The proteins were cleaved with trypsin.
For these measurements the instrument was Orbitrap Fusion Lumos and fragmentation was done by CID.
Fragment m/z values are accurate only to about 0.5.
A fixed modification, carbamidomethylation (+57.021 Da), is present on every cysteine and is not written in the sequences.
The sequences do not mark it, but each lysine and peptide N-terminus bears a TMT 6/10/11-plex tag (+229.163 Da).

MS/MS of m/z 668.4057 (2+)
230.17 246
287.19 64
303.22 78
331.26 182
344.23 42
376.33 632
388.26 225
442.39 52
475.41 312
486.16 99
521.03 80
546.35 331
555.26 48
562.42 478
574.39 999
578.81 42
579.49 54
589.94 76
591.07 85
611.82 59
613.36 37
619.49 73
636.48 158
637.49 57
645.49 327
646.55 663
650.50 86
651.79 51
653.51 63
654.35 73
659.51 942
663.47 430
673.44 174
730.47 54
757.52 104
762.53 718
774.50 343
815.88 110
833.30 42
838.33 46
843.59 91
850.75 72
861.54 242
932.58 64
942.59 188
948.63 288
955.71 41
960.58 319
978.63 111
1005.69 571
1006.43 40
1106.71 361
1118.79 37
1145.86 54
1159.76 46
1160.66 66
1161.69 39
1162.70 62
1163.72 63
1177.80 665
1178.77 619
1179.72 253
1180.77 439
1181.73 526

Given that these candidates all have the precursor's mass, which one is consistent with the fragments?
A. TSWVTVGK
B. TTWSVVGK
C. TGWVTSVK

C.

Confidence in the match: confident, 99%
Explained peaks: a1 at 303.22, b1 at 331.26, y1 at 376.33, b2 at 388.26, y2 at 475.41, a3 at 546.35, y3 at 562.42, b3 at 574.39, p-H2O^2+ at 659.51, y4 at 663.47, b4 at 673.44, y5 at 762.53, b5 at 774.50, b6-H2O at 843.59, b6 at 861.54, a7 at 932.58, b7-H2O at 942.59, y6 at 948.63, b7 at 960.58, y7 at 1005.69